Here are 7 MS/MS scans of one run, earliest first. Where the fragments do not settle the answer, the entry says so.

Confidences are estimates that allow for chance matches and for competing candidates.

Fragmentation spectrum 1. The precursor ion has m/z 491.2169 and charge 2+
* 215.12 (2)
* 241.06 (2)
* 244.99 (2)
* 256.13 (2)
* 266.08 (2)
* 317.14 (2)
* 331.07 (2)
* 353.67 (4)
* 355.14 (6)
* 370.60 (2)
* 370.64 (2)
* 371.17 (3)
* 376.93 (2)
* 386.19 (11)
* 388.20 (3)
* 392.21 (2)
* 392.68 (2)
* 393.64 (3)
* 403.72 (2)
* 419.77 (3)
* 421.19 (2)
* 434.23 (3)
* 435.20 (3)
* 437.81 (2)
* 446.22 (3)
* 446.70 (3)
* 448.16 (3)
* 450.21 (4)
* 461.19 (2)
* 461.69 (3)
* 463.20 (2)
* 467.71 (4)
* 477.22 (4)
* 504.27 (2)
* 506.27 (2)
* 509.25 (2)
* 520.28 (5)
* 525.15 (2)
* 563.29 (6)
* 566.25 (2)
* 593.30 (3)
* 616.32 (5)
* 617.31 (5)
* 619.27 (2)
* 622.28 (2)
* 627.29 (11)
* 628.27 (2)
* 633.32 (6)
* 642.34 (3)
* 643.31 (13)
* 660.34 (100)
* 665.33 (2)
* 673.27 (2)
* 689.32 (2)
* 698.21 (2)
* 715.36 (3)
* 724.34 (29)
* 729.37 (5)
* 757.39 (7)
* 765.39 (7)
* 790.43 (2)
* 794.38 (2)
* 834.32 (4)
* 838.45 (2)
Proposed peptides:
1. C[Carbamidomethyl]PPGTFM[Oxidation]R, likely, 75%
2. other, unlikely, 25%
Fragment annotation: 353.67 -> y6-H2O++, 355.14 -> b3, 627.29 -> y5, 660.34 -> y6-CH4SO, 724.34 -> y6

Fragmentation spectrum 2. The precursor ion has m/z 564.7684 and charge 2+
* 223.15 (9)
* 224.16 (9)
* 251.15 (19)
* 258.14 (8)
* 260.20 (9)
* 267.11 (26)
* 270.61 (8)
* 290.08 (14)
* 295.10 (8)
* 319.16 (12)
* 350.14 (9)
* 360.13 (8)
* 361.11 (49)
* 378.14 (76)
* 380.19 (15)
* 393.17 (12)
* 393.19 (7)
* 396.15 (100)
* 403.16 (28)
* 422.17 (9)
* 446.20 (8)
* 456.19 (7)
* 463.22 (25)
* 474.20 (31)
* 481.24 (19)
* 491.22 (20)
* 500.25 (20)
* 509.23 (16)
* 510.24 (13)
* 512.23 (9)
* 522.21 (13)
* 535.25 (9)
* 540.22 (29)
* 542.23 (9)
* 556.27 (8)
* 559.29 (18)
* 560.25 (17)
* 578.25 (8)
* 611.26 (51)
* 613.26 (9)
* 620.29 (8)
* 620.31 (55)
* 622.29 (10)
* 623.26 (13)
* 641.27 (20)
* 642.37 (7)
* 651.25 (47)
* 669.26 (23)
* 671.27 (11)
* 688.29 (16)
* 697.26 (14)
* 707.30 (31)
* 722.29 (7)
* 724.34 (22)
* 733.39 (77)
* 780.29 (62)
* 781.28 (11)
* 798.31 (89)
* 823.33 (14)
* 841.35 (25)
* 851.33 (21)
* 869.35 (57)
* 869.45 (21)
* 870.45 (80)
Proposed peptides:
1. EEHIC[Carbamidomethyl]EAIK, confident, 99%
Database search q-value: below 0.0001
Fragment annotation: 260.20 -> y2, 267.11 -> int(EH), 290.08 -> int(C[Carbamidomethyl]E), 378.14 -> b3-H2O, 380.19 -> int(EHI), 396.15 -> b3, 403.16 -> int(IC[Carbamidomethyl]E), 474.20 -> int(IC[Carbamidomethyl]EA), 481.24 -> a4, 491.22 -> b4-H2O, 500.25 -> y8++, 509.23 -> b4, 540.22 -> int(EHIC[Carbamidomethyl]), 620.31 -> y5, 641.27 -> a5, 651.25 -> b5-H2O, 669.26 -> b5, 733.39 -> y6, 780.29 -> b6-H2O, 798.31 -> b6, 841.35 -> a7, 851.33 -> b7-H2O, 869.35 -> b7, 870.45 -> y7

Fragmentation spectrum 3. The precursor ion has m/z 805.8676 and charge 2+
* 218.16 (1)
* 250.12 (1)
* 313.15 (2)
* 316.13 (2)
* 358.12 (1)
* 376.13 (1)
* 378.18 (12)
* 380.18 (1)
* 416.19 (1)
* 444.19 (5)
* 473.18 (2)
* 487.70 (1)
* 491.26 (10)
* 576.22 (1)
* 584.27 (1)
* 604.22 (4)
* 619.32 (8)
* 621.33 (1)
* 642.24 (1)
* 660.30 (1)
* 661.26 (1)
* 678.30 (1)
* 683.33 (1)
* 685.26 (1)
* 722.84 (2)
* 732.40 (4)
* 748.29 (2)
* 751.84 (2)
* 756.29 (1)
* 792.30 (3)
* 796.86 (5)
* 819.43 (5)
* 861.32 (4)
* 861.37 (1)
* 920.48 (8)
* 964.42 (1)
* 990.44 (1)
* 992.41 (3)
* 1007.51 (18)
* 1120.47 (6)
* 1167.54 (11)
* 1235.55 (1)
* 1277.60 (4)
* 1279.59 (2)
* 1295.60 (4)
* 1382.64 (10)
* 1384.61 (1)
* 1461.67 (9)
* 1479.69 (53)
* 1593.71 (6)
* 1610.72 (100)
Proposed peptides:
1. MPSQC[Carbamidomethyl]STSLQLC[Carbamidomethyl]AK, confident, 99%
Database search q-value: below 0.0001; Protein: Complement component C7 (c7b, A0A8D0AH51); Position in protein: 709-722
Fragment annotation: 313.15 -> int(PSQ), 316.13 -> b3, 358.12 -> int(SQC[Carbamidomethyl]-H2O), 376.13 -> int(SQC[Carbamidomethyl]), 378.18 -> y3, 444.19 -> b4, 473.18 -> int(PSQC[Carbamidomethyl]), 491.26 -> y4, 576.22 -> a5, 584.27 -> y10++, 604.22 -> b5, 619.32 -> y5, 661.26 -> int(PSQC[Carbamidomethyl]ST), 732.40 -> y6, 792.30 -> b7, 796.86 -> parent-H2O++, 819.43 -> y7, 861.32 -> b8-H2O, 920.48 -> y8, 964.42 -> a9, 992.41 -> b9, 1007.51 -> y9, 1120.47 -> b10, 1167.54 -> y10, 1277.60 -> y11-H2O, 1295.60 -> y11, 1382.64 -> y12, 1461.67 -> y13-H2O, 1479.69 -> y13, 1610.72 -> parent

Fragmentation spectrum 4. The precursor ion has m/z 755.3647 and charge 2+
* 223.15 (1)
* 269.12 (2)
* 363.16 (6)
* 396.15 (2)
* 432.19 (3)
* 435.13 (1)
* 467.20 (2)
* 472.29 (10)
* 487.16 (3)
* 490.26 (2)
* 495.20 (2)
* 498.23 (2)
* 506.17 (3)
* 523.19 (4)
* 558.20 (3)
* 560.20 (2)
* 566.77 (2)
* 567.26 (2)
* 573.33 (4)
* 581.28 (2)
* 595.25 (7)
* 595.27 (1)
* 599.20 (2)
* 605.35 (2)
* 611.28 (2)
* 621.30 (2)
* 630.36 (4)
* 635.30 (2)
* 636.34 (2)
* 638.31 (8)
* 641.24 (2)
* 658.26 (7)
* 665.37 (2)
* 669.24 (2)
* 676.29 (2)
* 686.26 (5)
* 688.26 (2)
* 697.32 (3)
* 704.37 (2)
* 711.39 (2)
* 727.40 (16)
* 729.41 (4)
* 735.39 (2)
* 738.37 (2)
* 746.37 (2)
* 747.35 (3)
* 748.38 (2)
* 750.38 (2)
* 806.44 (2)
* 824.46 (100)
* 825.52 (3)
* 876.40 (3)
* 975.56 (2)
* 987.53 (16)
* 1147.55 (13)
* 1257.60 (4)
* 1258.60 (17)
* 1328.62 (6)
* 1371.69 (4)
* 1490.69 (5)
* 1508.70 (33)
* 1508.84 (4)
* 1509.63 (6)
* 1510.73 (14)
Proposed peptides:
1. YAQC[Carbamidomethyl]YPPGTPSLR, confident, 99%
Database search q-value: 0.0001; Protein: Nothepsin (nots, A0A8C9Z5Q9); Position in protein: 56-68
Fragment annotation: 363.16 -> b3, 472.29 -> y4, 506.17 -> b4-NH3, 523.19 -> b4, 573.33 -> y5, 630.36 -> y6, 638.31 -> y11++, 658.26 -> a5, 686.26 -> b5, 727.40 -> y7, 824.46 -> y8, 987.53 -> y9, 1147.55 -> y10, 1257.60 -> y11-H2O, 1328.62 -> y12-H2O

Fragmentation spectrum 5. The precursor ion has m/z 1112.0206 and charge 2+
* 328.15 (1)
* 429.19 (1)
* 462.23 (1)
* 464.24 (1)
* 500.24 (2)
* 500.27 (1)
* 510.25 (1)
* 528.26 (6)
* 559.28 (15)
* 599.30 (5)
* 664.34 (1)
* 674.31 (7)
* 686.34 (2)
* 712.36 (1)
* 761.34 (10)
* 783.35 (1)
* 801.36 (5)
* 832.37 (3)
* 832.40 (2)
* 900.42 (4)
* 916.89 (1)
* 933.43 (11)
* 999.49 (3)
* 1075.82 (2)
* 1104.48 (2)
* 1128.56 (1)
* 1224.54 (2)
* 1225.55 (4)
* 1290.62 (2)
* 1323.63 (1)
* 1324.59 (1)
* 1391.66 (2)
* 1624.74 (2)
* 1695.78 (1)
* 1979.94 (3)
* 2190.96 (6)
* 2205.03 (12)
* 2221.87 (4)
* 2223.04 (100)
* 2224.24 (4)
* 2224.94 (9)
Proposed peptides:
1. EDLAVASDVVQYTASDPDTAR, confident, 99%
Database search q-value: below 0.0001; Protein: Cadherin-1 (LOC116047882, A0A8C9XD45); Position in protein: 523-543
Fragment annotation: 429.19 -> b4, 462.23 -> y4, 500.27 -> a5, 510.25 -> b5-H2O, 528.26 -> b5, 559.28 -> y5, 599.30 -> b6, 674.31 -> y6, 686.34 -> b7, 761.34 -> y7, 783.35 -> b8-H2O, 801.36 -> b8, 900.42 -> b9, 933.43 -> y9, 999.49 -> b10, 1224.54 -> y11, 1290.62 -> b12, 1323.63 -> y12, 1391.66 -> b13, 1624.74 -> y15, 1695.78 -> y16, 2223.04 -> parent

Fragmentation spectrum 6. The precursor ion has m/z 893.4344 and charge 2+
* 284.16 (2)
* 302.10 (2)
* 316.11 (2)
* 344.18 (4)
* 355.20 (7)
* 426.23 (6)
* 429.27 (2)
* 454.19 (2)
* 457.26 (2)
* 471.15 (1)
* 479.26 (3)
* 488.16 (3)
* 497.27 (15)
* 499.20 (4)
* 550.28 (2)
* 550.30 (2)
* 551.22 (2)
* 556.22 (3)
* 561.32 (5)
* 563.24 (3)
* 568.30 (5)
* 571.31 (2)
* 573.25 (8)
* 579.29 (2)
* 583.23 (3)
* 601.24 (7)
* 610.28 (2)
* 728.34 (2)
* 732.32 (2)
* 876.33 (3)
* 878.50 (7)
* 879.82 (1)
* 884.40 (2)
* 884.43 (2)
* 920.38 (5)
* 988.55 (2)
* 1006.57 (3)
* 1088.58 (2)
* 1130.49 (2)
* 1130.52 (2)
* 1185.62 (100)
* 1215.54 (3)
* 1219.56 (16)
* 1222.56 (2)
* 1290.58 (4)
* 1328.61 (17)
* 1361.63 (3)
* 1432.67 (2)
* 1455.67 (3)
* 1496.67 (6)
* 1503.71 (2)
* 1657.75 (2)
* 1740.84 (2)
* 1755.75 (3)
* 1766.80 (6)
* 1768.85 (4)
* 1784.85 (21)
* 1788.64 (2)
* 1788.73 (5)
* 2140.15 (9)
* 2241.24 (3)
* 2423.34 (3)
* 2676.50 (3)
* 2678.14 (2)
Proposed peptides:
1. GDEEGIPPIAIDM[Oxidation]SGLR, probable, 90%
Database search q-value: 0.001; Protein: Lymphocyte cytosolic protein 1 (L-plastin) (lcp1, A0A8D0D664); Position in protein: 312-328
Fragment annotation: 302.10 -> b3, 488.16 -> b5, 573.25 -> a6, 579.29 -> y5, 583.23 -> b6-H2O, 601.24 -> b6, 884.43 -> parent-H2O++, 1088.58 -> y10, 1185.62 -> y11
Likely also present: TELIPTPLPGNC[Carbamidomethyl]DTEK (2+), giving 344.18 -> b3, 457.26 -> b4, 920.38 -> y8, 1328.61 -> y12

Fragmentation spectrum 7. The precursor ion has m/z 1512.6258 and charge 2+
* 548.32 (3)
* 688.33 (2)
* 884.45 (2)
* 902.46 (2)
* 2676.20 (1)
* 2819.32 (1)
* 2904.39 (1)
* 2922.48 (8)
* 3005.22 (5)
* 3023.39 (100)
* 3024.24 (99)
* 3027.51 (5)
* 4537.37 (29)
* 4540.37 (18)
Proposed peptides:
1. TC[Carbamidomethyl]TQDAFC[Carbamidomethyl]QFYTYANDNFNDPIYR, possible, 60%
2. other, possible, 40%
Fragment annotation: 548.32 -> y4, 3024.24 -> parent

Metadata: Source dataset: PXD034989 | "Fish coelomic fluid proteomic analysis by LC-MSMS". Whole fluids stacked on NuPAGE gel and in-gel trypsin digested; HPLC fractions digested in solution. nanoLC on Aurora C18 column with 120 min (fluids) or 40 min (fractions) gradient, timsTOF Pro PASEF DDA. The digest was prepared with trypsin. Instrument: timsTOF Pro.